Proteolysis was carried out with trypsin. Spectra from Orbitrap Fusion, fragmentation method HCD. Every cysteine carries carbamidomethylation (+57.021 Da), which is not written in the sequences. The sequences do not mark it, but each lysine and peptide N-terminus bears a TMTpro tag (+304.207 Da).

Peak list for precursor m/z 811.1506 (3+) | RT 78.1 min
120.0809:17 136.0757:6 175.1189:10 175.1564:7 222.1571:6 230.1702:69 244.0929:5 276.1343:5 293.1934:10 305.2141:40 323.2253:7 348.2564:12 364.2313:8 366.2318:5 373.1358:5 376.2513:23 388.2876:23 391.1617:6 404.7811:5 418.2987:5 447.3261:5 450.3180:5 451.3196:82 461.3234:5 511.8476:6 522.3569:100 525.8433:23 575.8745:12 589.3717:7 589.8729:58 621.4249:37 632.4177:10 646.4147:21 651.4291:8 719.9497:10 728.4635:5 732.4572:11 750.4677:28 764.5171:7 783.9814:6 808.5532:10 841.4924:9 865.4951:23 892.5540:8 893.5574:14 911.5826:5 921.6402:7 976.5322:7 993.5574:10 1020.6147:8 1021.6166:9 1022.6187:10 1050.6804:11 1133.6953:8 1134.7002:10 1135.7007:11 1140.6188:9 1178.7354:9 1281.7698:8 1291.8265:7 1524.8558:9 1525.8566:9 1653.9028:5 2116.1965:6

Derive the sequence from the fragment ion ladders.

The precursor, m/z 811.1506 with charge state 3+, has neutral mass 2430.430 Da.

y series (read from the C-terminus; start 19.018, water plus a proton):
y1 451.3196: +432.3018 = K(+304.21)
y2 522.3569: +71.0373 = A
y3 621.4249: +99.0680 = V
y4 750.4677: +129.0428 = E
y5 865.4951: +115.0274 = D
y6 993.5574: +128.0623 = Q
y7 1140.6188: +147.0614 = F
Remaining mass between the last y ion and MH+: 1290.82 = residues left unassigned

b ladder (N-terminus first), start = proton (1.007):
b1 376.2513: +375.2440 = A with the terminal +304.21
b2 808.5532: +432.3019 = K(+304.21)
b3 921.6402: +113.0870 = L/I
b4 1050.6804: +129.0402 = E
b5 1178.7354: +128.0550 = Q
b6 1291.8265: +113.0911 = L/I

Answer: the peptide is AKLEQLFQDEVAK, with calculated mass 2430.430 Da. The mass differences alone cannot distinguish L from I.

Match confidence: firm, 99%
Interpreted peaks: y1 451.3196, y2 522.3569, y3 621.4249, y4 750.4677, y5 865.4951, y6 993.5574, y7 1140.6188, b1 376.2513, b2 808.5532, b2(2+) 404.7811, b3 921.6402, b3(2+) 461.3234, b4 1050.6804, b4(2+) 525.8433, b5 1178.7354, b5(2+) 589.8729, b6 1291.8265, b6(2+) 646.4147, b7(2+) 719.9497, b8(2+) 783.9814, b9(2+) 841.4924, y4-H2O 732.4572, y6-NH3 976.5322, a1 348.2564, internal-QD 244.0929, internal-FQ 276.1343, internal-QDE 373.1358, internal-FQD 391.1617, imm. F 120.0809, intact tag 305.2141